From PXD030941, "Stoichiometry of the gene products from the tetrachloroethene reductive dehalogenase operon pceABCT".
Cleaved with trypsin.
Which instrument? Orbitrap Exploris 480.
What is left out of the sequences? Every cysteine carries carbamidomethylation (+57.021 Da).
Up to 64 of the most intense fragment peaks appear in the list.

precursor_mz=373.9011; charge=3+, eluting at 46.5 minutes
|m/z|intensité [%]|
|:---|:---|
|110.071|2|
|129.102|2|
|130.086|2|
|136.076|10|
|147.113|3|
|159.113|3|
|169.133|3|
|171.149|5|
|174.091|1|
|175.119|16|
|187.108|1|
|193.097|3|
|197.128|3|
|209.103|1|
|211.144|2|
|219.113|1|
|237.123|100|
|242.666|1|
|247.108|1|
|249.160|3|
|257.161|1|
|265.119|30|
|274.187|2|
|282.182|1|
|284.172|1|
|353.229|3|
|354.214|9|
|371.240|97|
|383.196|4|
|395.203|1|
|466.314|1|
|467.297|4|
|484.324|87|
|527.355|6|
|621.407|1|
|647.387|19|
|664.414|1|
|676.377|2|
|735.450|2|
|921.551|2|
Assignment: VVSVAHPIAVK
ID confidence: good, 90%
Next best: none
PTMs: none
Molecular formula: C52H90N14O13
Calculated monoisotopic mass: 1118.6812 Da
Precursor error: +0.3 ppm
Bonds covered: 6 of 10
Identified fragments: [(110.07, "immonium H"), (129.10, "y1-H2O"), (130.09, "y1-NH3"), (147.11, "y1"), (159.11, "y3 2+"), (171.15, "a2"), (527.36, "y5"), (647.39, "y6-NH3"), (664.41, "y6"), (735.45, "y7"), (921.55, "y9")]